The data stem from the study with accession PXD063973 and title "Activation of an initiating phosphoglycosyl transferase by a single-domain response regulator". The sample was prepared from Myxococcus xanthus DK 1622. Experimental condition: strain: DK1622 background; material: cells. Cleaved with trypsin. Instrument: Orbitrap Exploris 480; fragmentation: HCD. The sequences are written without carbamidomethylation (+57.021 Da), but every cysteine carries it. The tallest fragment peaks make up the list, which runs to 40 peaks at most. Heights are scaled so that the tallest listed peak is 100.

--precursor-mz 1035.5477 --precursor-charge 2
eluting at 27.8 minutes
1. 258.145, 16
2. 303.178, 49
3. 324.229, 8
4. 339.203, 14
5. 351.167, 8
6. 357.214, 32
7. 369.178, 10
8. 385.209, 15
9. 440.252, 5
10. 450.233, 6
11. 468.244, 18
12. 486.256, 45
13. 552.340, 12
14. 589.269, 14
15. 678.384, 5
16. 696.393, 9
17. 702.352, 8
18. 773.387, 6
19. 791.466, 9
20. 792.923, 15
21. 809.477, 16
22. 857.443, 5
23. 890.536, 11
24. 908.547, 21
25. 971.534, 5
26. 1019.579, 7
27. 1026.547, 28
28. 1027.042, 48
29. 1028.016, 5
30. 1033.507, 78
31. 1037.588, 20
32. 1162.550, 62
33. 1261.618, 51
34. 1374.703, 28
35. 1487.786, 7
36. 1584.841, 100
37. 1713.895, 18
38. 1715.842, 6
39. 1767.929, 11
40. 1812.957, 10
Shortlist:
  EKVEPLLVEPYALGNDQR, near certain
Calculated mass: 2069.0793 Da
Error: +0.7 ppm
Explained intensity: 93%
Cleavages seen: 12 of 17
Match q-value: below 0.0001
Source protein: Conserved domain protein (MXAN_3291, Q1D783)
Protein positions: 221-238
Species: Myxococcus xanthus
Measured neutral mass: 2069.081 Da
Residues the ladder does not order: E1-K2, P10-Y11, G14-D16, Q17-R18
Ions assigned: 258.145 b2; 303.178 y2; 324.229 PLL internal; 339.203 b3-H2O; 357.214 b3; 468.244 b4-H2O; 486.256 b4; 552.340 PLLVE internal; 589.269 y5; 678.384 b6-H2O; 696.393 b6; 702.352 y6; 773.387 y7; 791.466 b7-H2O; 792.923 y14 2+; 809.477 b7; 857.443 y15 2+; 890.536 b8-H2O; 908.547 b8; 1019.579 b9-H2O; 1026.547 parent-H2O 2+; 1027.042 parent-NH3 2+; 1033.507 y9; 1037.588 b9; 1162.550 y10; 1261.618 y11; 1374.703 y12; 1487.786 y13; 1584.841 y14; 1713.895 y15; 1767.929 b16; 1812.957 y16